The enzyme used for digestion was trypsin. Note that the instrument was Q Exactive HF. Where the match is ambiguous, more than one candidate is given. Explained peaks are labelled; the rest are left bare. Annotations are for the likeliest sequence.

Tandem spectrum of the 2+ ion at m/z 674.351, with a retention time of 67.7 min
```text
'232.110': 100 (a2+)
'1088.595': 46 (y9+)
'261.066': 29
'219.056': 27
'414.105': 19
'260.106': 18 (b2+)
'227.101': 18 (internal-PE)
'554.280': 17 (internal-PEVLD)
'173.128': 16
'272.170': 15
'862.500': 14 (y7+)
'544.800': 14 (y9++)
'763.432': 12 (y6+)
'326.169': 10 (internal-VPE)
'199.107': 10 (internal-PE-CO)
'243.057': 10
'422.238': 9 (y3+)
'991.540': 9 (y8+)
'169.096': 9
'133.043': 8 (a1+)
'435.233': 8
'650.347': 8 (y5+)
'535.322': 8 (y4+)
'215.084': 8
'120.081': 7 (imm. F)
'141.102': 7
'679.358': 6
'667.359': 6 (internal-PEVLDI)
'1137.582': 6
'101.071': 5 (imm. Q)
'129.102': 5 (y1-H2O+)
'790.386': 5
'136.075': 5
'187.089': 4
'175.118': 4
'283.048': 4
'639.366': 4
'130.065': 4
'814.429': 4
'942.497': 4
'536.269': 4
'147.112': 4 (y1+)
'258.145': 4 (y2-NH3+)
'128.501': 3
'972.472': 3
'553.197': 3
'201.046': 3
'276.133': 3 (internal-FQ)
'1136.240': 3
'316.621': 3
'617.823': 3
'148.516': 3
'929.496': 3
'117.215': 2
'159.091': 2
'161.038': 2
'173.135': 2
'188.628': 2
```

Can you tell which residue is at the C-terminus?
K, lysine.

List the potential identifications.
C[+57.0215]VPEVLDIFQK [0.99]

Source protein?
Actin-depolymerizing factor 3-like (LOC116290673, A0A6P8HLX2, Actinia tenebrosa), residues 8 to 18.

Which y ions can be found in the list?
y1, y3, y4, y5, y6, y7, y8 and y9.

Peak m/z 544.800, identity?
At m/z 544.800: y9++, corresponding to the last 9 residues (PEVLDIFQK), charge 2+.

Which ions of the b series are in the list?
b2.